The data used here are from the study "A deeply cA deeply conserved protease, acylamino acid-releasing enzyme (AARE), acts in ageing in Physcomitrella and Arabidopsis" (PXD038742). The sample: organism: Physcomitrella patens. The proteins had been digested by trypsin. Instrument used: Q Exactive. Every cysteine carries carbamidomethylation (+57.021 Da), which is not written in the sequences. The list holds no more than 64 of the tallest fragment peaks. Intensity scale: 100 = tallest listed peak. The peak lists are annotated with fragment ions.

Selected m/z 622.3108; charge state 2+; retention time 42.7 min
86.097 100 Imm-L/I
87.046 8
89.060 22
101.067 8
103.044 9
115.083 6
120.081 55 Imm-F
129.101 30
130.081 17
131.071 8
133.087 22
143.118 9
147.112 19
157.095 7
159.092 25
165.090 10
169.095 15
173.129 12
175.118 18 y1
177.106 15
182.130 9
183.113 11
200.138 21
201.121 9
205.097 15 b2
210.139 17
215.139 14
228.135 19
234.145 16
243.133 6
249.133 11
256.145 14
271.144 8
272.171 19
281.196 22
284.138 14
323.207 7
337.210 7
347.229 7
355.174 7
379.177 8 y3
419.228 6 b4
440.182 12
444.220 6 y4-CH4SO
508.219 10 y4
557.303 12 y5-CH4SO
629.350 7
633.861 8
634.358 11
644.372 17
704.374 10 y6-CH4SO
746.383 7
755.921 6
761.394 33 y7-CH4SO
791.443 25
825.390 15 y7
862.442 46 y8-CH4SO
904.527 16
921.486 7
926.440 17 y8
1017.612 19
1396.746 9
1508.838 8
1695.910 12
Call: FGITGFLEGM(+15.99)R (0.99)
Mods: oxidation on M10
Calculated monoisotopic mass: 1242.6067 Da
Precursor error: +0.3 ppm
Backbone bonds with an ion: 6 of 10
Measured neutral mass: 1242.607 Da
Order taken from the database: F1-G2, G5-L7, G9-M10